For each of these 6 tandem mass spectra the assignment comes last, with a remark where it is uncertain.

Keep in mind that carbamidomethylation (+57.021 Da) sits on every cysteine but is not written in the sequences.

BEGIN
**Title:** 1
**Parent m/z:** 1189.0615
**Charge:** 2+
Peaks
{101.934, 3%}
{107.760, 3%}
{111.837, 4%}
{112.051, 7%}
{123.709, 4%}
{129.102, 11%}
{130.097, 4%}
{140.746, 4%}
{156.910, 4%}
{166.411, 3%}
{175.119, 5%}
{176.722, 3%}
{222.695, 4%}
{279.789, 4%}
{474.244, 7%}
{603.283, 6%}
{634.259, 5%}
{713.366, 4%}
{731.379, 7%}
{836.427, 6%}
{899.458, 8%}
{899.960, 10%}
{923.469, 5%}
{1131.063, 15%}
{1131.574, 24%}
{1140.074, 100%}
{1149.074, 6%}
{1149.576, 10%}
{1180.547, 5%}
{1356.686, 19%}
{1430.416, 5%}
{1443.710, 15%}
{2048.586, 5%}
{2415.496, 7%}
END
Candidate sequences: not identified

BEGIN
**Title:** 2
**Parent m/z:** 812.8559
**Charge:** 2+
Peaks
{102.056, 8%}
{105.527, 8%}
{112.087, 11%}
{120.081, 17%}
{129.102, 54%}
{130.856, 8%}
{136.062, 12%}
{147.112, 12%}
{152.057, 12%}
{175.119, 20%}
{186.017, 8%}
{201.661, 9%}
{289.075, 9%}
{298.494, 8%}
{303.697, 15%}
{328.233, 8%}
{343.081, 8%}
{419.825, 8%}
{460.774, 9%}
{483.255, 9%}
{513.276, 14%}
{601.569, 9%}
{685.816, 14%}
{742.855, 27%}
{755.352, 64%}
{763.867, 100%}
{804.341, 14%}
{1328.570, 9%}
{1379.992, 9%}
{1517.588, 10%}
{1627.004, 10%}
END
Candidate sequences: no peptide assigned

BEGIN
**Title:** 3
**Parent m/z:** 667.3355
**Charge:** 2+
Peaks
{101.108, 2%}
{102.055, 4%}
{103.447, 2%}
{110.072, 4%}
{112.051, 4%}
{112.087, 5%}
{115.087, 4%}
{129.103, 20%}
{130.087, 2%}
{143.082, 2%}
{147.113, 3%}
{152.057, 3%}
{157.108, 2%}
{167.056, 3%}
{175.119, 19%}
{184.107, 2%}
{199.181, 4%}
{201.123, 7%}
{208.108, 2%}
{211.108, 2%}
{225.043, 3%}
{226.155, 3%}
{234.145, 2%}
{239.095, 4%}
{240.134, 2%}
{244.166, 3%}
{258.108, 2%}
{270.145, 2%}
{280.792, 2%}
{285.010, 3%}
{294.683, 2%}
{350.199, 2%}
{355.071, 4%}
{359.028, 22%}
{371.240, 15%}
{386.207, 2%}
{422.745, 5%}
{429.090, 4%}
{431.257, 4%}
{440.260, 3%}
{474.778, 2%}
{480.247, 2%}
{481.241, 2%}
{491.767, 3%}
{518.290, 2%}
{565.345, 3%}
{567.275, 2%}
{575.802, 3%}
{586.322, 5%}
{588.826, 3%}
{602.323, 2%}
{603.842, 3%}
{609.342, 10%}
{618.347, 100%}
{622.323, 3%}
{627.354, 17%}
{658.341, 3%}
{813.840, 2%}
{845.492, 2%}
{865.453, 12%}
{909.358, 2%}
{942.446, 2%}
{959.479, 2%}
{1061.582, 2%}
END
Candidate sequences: unknown

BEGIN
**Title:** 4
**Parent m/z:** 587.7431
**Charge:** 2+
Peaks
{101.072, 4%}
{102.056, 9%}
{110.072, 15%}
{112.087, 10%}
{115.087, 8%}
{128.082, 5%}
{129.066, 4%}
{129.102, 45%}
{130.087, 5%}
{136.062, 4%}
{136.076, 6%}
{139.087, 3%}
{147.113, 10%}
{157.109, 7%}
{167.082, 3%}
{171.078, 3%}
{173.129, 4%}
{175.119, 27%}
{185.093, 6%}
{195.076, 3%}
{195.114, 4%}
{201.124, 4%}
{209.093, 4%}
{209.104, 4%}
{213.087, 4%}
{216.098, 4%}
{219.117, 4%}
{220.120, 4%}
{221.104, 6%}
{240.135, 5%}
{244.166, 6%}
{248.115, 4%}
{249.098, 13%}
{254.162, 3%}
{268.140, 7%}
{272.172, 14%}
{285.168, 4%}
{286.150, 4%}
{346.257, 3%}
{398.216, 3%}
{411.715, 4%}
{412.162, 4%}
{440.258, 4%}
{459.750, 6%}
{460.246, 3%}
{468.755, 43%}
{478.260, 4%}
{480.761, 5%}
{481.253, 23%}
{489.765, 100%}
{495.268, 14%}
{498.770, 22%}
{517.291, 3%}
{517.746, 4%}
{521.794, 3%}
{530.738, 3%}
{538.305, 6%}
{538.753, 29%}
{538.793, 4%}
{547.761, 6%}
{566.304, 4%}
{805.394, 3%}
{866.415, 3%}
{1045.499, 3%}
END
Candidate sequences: no peptide assigned

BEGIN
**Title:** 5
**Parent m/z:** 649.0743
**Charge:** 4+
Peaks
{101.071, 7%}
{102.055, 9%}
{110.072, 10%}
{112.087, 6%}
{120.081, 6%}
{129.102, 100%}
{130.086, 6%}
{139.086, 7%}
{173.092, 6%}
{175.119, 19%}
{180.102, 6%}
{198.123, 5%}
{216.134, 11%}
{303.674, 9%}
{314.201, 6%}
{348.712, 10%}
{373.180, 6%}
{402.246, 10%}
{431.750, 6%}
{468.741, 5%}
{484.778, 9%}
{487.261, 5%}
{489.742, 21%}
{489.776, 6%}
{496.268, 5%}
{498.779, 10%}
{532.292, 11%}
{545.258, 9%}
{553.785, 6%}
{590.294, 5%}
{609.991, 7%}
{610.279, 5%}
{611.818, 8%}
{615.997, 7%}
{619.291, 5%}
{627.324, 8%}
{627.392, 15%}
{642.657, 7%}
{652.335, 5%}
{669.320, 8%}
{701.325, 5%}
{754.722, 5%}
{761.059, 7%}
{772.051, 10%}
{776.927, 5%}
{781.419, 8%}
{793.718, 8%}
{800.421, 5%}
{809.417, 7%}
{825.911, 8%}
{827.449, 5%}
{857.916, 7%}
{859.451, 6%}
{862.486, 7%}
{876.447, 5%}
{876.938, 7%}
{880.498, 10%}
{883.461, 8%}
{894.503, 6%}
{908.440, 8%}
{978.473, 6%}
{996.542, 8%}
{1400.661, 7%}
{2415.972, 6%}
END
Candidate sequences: unknown

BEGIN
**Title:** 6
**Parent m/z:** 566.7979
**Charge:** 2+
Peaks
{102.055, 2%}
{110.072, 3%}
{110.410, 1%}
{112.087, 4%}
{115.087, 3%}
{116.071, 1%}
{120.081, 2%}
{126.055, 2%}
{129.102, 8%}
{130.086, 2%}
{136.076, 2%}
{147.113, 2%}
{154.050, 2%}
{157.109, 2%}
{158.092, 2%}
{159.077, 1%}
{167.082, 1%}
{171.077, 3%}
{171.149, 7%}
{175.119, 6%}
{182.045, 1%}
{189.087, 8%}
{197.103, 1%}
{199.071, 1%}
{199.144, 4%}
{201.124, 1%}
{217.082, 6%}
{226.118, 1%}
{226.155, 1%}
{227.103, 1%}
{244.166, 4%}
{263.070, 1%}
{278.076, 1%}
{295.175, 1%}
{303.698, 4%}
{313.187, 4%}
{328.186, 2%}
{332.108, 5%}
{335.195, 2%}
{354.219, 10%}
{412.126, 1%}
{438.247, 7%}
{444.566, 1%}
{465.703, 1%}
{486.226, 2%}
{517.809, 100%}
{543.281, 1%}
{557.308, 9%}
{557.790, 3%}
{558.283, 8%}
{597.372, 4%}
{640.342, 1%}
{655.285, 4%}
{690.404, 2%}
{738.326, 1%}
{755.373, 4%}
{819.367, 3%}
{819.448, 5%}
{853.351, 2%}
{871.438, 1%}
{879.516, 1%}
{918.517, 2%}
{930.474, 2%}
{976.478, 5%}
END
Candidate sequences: unidentified

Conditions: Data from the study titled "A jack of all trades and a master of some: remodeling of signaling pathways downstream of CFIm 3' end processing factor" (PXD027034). Sample source (organism): Homo sapiens. Acquired on Q Exactive HF.